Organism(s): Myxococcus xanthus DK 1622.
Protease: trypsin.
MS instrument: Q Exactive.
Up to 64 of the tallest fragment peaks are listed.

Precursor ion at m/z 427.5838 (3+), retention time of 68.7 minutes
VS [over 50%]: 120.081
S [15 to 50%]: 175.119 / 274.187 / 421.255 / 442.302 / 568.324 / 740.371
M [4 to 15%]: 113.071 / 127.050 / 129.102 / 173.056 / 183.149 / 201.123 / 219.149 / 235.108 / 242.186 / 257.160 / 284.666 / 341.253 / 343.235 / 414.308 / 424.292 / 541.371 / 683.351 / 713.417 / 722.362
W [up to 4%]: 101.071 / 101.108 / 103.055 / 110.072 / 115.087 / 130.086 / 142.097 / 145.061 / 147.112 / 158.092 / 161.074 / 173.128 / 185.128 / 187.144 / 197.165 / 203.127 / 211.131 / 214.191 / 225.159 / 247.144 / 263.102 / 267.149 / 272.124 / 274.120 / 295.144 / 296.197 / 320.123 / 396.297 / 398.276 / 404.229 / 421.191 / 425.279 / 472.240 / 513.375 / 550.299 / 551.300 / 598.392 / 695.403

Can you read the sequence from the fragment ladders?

For the precursor at m/z 427.5838 in charge state 3+, the neutral mass is 1279.730 Da.

The y ions, taken from the C-terminus, build up from water plus a proton (19.018):
y1 175.119: +156.101 = R
y2 274.187: +99.068 = V
y3 421.255: +147.068 = F
y4 568.324: +147.069 = F
y5 683.351: +115.027 = D
y6 740.371: +57.020 = G
Delta mass, final y ion to intact peptide (MH+): 540.37 = residues left unassigned

Beginning at a proton (1.007), read the b ions from the N-terminus:
b2 242.186: +241.179 = tentatively K + L/I, order unknown
b3 343.235: +101.049 = T
b4 442.302: +99.067 = V
b5 541.371: +99.069 = V
b6 598.392: +57.021 = G
b7 713.417: +115.025 = D

Partial sequence: <gap 241.179>TVVGDFFVR.

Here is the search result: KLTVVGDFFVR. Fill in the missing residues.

241.179 Da is KL, whose residues add up to 241.179.
Whole peptide: calculated 1279.729 Da, measured 1279.730.

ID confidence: 99%
What each peak is: a1+ at 101.108, imm F at 120.081, int GD-CO at 145.061, y1-NH3+ at 158.092, int GD at 173.056, int TV-CO at 173.128, y1+ at 175.119, int TV at 201.123, y3++ at 211.131, a2+ at 214.191, int FV-CO at 219.149, b2-NH3+ at 225.159, int DF-CO at 235.108, b2+ at 242.186, int FV at 247.144, y2-NH3+ at 257.160, int DF at 263.102, int FF-CO at 267.149, int VGD at 272.124, y2+ at 274.187, y4++ at 284.666, int FF at 295.144, int GDF at 320.123, b3+ at 343.235, y3-NH3+ at 404.229, a4+ at 414.308, y3+ at 421.255, b4-H2O+ at 424.292, b4-NH3+ at 425.279, b4+ at 442.302, a5+ at 513.375, b5+ at 541.371, y4-NH3+ at 551.300, y4+ at 568.324, b6+ at 598.392, y5+ at 683.351, b7-H2O+ at 695.403, b7+ at 713.417, y6-H2O+ at 722.362, y6+ at 740.371